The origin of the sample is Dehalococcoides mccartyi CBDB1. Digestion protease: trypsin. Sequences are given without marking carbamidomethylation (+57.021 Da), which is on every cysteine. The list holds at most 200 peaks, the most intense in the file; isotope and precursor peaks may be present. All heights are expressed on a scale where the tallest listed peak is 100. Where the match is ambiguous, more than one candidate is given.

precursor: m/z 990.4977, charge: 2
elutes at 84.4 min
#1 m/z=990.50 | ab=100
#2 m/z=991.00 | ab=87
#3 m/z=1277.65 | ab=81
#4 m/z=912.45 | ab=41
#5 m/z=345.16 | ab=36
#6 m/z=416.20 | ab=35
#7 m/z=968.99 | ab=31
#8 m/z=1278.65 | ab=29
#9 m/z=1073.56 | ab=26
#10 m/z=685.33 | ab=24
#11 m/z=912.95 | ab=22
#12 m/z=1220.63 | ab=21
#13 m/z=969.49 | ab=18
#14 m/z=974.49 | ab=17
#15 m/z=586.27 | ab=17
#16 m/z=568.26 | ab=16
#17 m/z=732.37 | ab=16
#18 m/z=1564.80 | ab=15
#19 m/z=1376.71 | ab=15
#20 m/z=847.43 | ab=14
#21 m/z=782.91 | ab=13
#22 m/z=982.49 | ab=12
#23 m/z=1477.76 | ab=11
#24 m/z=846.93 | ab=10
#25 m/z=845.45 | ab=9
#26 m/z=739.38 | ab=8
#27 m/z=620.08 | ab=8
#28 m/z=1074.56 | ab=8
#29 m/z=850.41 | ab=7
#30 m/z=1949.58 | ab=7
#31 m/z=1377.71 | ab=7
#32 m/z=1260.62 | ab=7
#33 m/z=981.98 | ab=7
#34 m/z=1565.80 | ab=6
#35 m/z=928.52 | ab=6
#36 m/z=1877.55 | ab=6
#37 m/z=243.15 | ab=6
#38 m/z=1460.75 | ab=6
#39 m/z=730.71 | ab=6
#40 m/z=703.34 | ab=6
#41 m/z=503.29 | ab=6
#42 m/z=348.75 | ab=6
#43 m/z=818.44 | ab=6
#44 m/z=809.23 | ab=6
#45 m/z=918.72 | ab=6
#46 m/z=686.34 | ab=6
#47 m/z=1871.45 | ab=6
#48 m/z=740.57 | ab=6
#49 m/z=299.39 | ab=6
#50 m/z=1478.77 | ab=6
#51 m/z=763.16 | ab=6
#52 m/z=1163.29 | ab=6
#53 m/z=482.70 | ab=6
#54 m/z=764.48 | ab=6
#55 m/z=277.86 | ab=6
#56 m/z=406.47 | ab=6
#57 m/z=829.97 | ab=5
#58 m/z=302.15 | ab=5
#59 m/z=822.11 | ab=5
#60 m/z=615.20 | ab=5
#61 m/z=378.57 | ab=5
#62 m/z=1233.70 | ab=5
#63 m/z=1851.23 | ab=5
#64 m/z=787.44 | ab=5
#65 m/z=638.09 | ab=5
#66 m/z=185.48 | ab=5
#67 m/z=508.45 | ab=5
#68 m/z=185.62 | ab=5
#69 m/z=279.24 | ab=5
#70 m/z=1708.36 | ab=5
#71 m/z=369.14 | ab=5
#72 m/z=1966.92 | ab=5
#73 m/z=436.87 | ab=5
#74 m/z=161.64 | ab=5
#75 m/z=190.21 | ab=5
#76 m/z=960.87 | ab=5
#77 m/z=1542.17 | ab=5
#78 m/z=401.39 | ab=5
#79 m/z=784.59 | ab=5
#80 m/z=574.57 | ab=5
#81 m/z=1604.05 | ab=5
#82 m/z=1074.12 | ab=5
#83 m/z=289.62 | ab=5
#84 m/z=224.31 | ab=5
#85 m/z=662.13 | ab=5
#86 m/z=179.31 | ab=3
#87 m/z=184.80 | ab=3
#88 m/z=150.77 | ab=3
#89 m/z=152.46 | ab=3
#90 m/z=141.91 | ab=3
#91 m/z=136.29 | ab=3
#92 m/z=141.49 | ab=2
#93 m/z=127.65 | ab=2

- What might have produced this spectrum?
  [Carbamyl]-LMGASTVGFVEINDNNKK [probable]

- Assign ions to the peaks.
  990.50 p++, 991.00 p++ isotope, 1277.65 y11, 912.45 y17++, 345.16 b3, 416.20 b4, 1278.65 y11 isotope, 1073.56 y9, 685.33 b7-H2O, 912.95 y17++ isotope, 1220.63 y10, 974.49 y8, 586.27 b6-H2O, 732.37 y6, 1564.80 y14, 1376.71 y12, 847.43 y16++ isotope, 782.91 y14++, 982.49 p-NH3++ isotope, 1477.76 y13, 846.93 y16++, 845.45 y7, 739.38 y13++, 1074.56 y9 isotope, 1377.71 y12 isotope, 1260.62 y11-NH3, 981.98 p-NH3++, 1565.80 y14 isotope, 1460.75 y13-NH3, 703.34 b7, 503.29 y4, 686.34 b7-H2O isotope, 1478.77 y13 isotope

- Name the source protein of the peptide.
  Reductive dehalogenase (DA01_08075, A0A0V8LXD7), residues 193 to 210 (shared; other genes: 1).

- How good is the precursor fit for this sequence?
  The theoretical m/z is 990.4964, which gives an error of +1.3 ppm.

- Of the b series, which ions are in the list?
  b3, b4 and b7.

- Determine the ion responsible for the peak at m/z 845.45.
  Peak at m/z 845.45, assigned y7: the last 7 residues (INDNNKK), charge 1+.